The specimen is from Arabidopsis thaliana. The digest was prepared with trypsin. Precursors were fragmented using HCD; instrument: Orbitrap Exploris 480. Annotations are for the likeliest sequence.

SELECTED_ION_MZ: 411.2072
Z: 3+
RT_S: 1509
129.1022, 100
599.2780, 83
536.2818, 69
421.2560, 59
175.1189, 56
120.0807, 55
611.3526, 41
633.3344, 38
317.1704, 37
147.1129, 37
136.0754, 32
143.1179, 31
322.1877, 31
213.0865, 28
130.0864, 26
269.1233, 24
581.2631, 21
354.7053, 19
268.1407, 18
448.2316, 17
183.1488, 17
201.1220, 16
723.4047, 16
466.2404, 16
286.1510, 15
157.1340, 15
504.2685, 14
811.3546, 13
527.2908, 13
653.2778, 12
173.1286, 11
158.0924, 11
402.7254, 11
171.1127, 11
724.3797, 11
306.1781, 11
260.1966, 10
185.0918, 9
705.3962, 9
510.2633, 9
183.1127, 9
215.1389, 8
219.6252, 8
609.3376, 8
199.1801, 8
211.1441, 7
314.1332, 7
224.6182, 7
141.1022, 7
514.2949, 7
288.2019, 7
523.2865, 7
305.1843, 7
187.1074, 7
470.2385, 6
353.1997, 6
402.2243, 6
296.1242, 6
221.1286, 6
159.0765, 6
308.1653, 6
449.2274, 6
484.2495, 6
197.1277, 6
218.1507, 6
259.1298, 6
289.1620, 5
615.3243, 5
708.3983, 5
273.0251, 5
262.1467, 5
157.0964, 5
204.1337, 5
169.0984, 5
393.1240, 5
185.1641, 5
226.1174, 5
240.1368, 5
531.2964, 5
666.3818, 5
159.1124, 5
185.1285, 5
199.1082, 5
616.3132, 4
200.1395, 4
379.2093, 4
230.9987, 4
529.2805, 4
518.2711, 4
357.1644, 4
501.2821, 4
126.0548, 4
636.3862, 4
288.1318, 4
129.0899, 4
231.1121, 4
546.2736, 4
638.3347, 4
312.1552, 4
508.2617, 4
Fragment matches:
- 175.1189: y1
- 322.1877: y2
- 421.2560: y3
- 536.2818: y4
- 633.3344: y5
- 317.1704: y5++
- 286.1510: b2
- 484.2495: b4
- 599.2780: b5
- 811.3546: b7
- 158.0924: y1-NH3
- 518.2711: y4-H2O
- 615.3243: y5-H2O
- 616.3132: y5-NH3
- 308.1653: y5-H2O++
- 268.1407: b2-H2O
- 269.1233: b2-NH3
- 466.2404: b4-H2O
- 581.2631: b5-H2O
- 171.1127: internal PT-CO
- 185.0918: internal DP-CO
- 199.1082: internal PT
- 213.0865: internal DP
- 296.1242: internal PTD-H2O
- 312.1552: internal PDV
- 314.1332: internal PTD
- 470.2385: internal RPTD
- 120.0807: imm(F)
Candidates: {"ERPTDPDVFR": 0.99}
PTMs: none
Theoretical neutral mass: 1230.5993 Da
Precursor mass error: +0.4 ppm
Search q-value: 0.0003
Neutral mass: 1230.600 Da
Stretches of unproven order: E1-R2, P3-T4